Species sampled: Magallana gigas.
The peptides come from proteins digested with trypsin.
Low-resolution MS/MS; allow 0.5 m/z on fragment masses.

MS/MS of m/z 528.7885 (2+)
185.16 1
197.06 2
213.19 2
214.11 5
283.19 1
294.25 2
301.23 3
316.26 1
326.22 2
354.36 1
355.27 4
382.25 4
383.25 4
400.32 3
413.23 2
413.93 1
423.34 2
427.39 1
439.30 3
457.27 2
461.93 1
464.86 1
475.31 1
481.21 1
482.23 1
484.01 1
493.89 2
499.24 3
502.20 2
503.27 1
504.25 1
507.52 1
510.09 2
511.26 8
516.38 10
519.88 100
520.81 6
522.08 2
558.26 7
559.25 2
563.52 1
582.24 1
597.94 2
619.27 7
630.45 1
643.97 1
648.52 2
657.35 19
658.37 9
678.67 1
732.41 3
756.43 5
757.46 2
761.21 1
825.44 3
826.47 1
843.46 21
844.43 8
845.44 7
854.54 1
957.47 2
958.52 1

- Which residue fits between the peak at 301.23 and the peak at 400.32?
  The spacing of 99.09 matches valine (V), whose residue mass is 99.07.

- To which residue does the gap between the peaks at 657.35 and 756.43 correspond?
  Spacing 99.08 -> valine (V), residue mass 99.07.

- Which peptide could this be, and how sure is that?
  VNSVVTYFK (confidence 0.99)

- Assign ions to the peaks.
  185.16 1 n/a
197.06 2 n/a
213.19 2 n/a
214.11 5 b_2
283.19 1 n/a
294.25 2 n/a
301.23 3 b_3
316.26 1 n/a
326.22 2 n/a
354.36 1 n/a
355.27 4 n/a
382.25 4 b_4-H2O
383.25 4 b_4-NH3
400.32 3 b_4
413.23 2 n/a
413.93 1 n/a
423.34 2 n/a
427.39 1 n/a
439.30 3 y_3-H2O
457.27 2 n/a
461.93 1 n/a
464.86 1 n/a
475.31 1 n/a
481.21 1 n/a
482.23 1 n/a
484.01 1 n/a
493.89 2 n/a
499.24 3 b_5
502.20 2 n/a
503.27 1 n/a
504.25 1 n/a
507.52 1 n/a
510.09 2 n/a
511.26 8 n/a
516.38 10 n/a
519.88 100 prec-H2O 2+
520.81 6 n/a
522.08 2 n/a
558.26 7 y_4
559.25 2 y_4 13C
563.52 1 n/a
582.24 1 n/a
597.94 2 n/a
619.27 7 n/a
630.45 1 n/a
643.97 1 n/a
648.52 2 n/a
657.35 19 y_5
658.37 9 y_5 13C
678.67 1 n/a
732.41 3 n/a
756.43 5 y_6
757.46 2 y_6 13C
761.21 1 n/a
825.44 3 y_7-H2O
826.47 1 n/a
843.46 21 y_7
844.43 8 y_7 13C
845.44 7 n/a
854.54 1 n/a
957.47 2 n/a
958.52 1 n/a

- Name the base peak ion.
  The ion observed at m/z 519.88 is prec-H2O 2+. It represents the whole peptide after loss of water.

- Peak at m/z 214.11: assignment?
  For m/z 214.11, the assignment is b_2: the first 2 residues (VN), charge 1+.

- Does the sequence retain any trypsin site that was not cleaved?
  No missed sites.